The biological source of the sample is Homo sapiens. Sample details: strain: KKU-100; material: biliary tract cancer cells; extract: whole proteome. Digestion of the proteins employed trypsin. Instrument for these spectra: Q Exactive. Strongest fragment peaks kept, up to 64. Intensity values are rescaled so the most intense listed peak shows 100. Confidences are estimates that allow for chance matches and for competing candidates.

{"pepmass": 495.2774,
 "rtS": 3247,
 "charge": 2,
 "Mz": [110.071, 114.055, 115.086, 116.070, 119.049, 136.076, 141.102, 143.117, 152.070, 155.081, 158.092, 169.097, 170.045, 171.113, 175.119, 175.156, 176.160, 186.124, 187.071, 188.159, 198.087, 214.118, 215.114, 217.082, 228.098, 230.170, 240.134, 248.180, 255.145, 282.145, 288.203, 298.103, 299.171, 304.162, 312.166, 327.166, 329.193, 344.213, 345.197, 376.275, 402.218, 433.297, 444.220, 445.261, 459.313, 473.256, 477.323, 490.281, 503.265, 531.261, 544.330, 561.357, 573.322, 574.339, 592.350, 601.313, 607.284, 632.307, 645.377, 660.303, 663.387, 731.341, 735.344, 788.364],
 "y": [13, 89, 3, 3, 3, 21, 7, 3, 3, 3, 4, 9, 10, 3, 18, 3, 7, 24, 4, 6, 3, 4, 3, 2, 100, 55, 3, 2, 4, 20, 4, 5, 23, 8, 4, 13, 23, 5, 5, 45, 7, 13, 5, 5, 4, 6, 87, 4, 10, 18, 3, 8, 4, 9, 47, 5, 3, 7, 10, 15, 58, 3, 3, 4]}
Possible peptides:
  [+42.0106]-ANVADTK[+229.1629] (almost certain)
Formula: C39[13C]4H73N10[15N]O15; Share of listed intensity explained: 64%; Cleavages seen: 6 of 6; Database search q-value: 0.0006; Protein match: DnaJ homolog subfamily A member 2 (DNAJA2, O60884); Position in protein: 2-8; Residues whose order the peaks leave open: none
Annotation:
| m/z | ion |
|---|---|
| 114.055 | b1 |
| 143.117 | internal-VA-CO |
| 171.113 | internal-VA |
| 186.124 | internal-NV-CO |
| 187.071 | internal-AD |
| 214.118 | internal-NV |
| 217.082 | internal-DT |
| 228.098 | b2 |
| 230.170 | intact tag |
| 299.171 | a3 |
| 327.166 | b3 |
| 376.275 | y1 |
| 459.313 | y2-H2O |
| 477.323 | y2 |
| 574.339 | y3-H2O |
| 592.350 | y3 |
| 645.377 | y4-H2O |
| 663.387 | y4 |